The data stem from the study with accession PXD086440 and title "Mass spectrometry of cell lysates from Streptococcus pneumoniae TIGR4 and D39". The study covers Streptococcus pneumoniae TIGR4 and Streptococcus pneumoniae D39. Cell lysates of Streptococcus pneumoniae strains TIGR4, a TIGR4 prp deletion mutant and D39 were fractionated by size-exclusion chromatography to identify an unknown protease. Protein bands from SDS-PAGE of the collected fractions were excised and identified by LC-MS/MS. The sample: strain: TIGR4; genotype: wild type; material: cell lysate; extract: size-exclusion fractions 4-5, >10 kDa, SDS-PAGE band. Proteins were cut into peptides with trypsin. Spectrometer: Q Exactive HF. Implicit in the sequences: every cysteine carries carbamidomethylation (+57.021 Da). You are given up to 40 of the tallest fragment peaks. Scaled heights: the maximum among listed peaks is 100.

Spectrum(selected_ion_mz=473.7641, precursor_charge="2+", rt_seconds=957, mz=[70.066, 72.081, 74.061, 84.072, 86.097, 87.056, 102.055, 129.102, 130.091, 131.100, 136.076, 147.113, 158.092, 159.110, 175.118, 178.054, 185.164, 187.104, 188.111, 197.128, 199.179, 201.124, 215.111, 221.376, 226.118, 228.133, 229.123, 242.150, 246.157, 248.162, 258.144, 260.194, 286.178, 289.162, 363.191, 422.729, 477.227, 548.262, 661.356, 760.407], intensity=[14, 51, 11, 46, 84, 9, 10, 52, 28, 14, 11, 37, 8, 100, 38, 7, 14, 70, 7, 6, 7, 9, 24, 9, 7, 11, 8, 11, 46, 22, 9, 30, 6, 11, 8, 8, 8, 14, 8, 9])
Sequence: SVVLANDTK (0.99)
PTMs: none
Elemental formula: C40H71N11O15
Error: +0.6 ppm
Explained intensity: 48%
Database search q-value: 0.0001
Organism: Streptococcus pneumoniae
Matched peaks:
72.081	Imm-V
74.061	Imm-T
86.097	Imm-L/I
87.056	Imm-N
129.102	y1-H2O
147.113	y1
159.110	a2
248.162	y2
286.178	b3
363.191	y3
477.227	y4
548.262	y5
661.356	y6
760.407	y7